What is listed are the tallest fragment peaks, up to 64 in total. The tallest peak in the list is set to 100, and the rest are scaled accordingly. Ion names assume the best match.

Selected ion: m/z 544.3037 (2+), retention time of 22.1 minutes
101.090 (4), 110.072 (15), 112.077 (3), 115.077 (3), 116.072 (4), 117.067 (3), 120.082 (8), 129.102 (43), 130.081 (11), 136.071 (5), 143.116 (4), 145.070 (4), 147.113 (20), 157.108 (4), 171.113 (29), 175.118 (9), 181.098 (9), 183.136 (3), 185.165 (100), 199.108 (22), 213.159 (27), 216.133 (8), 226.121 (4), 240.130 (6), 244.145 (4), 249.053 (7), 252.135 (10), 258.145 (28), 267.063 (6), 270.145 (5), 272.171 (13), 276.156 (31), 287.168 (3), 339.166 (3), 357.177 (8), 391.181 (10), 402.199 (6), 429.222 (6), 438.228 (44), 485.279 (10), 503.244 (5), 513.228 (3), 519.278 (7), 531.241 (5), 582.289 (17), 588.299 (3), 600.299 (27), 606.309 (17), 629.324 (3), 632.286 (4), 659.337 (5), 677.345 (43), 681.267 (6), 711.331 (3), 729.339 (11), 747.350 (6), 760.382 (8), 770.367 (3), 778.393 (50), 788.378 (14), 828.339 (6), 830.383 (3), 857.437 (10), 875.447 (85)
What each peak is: 147.113 is y1 +K, 276.156 is y2 +E, 391.181 is y3 +D, 519.278 is y4 +K, 606.309 is y5 +S, 677.345 is y6 +A, 778.393 is y7 +T, 875.447 is y8 +P, 438.228 is y8^2+, 213.159 is b2 +VL, 129.102 is y1-18, 258.145 is y2-18, 588.299 is y5-18, 659.337 is y6-18, 760.382 is y7-18, 857.437 is y8-18, 429.222 is y8-18^2+, 185.165 is a2, 171.113 is internal PT-28, 181.098 is internal PT-18, 199.108 is internal PT, 216.133 is internal SK, 252.135 is internal PTA-18, 270.145 is internal PTA, 357.177 is internal PTAS, 402.199 is internal ASKD, 600.299 is internal PTASKD
Putative IDs:
  VLPTASKDEK 0.99
Mods: none | Mass error: +0.7 ppm | Matched intensity: 75% | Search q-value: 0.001 | Protein: STI1/HOP DP domain-containing protein (KY290_002863, A0ABQ7WRA8) | Location: 7-16 | Species: Solanum tuberosum | Neutral mass: 1086.593 Da | Residues whose order the peaks leave open: V1-L2

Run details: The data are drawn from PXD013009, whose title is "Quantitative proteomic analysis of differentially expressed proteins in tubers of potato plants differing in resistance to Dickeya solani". organism=Solanum tuberosum. Recorded for this sample: material: tuber tissue. Digestion enzyme: trypsin. Acquisition instrument: Q Exactive.